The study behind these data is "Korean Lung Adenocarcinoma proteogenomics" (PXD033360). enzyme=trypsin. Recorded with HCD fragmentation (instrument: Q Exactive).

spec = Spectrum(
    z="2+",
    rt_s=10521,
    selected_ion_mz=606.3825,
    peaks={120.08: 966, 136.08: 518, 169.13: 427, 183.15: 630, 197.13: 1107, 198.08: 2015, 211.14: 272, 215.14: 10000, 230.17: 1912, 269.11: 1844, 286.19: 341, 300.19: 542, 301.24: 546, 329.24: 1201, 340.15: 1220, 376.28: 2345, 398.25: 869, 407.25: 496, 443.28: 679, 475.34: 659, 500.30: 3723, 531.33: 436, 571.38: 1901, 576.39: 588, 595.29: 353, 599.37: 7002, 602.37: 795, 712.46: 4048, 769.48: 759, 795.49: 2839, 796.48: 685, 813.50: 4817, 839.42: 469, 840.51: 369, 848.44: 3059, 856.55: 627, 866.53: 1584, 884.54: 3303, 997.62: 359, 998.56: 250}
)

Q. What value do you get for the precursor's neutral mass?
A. That works out to 1210.750 Da: (m/z − 1.00728) × 2.

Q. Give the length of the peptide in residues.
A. It has 10 residues.

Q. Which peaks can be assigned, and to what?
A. 183.15 -> int(LP-CO), 197.13 -> y2-H2O, 211.14 -> int(LP), 215.14 -> y2, 230.17 -> cleaved tag, 301.24 -> a1, 329.24 -> b1, 443.28 -> b2, 500.30 -> b3, 571.38 -> a4, 599.37 -> b4, 712.46 -> b5, 769.48 -> y8, 795.49 -> b6-H2O, 796.48 -> b6-NH3, 813.50 -> b6, 856.55 -> a7, 866.53 -> b7-H2O, 884.54 -> b7, 997.62 -> b8

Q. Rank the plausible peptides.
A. (+229.16)-VNGVLTALPV
How sure: 99%

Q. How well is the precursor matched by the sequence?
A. Theory gives m/z 606.3817; the error is then +1.3 ppm.